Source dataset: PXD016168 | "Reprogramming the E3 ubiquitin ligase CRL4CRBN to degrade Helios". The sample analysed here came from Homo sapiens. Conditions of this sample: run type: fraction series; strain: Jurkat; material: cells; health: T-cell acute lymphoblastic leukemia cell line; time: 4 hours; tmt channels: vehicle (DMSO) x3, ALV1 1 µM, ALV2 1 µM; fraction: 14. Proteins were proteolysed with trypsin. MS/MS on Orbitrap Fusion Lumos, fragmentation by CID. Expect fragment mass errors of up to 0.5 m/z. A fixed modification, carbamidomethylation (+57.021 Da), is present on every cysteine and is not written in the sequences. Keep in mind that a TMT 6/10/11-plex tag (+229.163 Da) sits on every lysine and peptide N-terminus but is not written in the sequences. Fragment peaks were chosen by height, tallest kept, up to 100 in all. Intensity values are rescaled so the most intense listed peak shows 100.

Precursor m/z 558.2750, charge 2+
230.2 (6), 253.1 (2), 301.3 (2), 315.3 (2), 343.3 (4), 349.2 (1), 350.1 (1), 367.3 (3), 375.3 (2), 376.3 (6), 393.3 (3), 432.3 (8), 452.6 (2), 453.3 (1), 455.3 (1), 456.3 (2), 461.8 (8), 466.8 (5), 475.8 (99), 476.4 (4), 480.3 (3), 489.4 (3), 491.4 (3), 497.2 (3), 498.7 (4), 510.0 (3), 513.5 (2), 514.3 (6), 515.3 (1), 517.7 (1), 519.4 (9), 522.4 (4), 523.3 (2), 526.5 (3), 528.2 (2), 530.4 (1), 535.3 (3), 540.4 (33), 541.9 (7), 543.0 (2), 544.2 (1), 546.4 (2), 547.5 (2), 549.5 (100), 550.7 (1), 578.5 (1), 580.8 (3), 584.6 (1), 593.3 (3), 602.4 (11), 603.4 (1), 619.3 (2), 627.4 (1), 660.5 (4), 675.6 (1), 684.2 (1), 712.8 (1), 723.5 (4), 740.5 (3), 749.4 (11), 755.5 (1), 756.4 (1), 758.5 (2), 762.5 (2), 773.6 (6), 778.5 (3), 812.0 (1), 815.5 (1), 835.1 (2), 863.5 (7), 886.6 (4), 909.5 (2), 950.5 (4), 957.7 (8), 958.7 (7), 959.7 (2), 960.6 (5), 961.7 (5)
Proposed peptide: AMGIM[Oxidation]NSF (confidence 99%)
Modified residues: oxidation on M5
Theoretical neutral mass: 1114.5354 Da
Mass error: +0.0 ppm
Backbone bonds with an ion: 7 of 7
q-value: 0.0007
Precursor neutral mass: 1114.535 Da
Peak annotations: 301.3 = b1, 367.3 = y3, 432.3 = b2, 489.4 = b3, 497.2 = y4-NH3, 514.3 = y4, 515.3 = y4 isotope, 549.5 = parent-H2O(2+), 602.4 = b4, 603.4 = b4 isotope, 749.4 = b5, 863.5 = b6, 950.5 = b7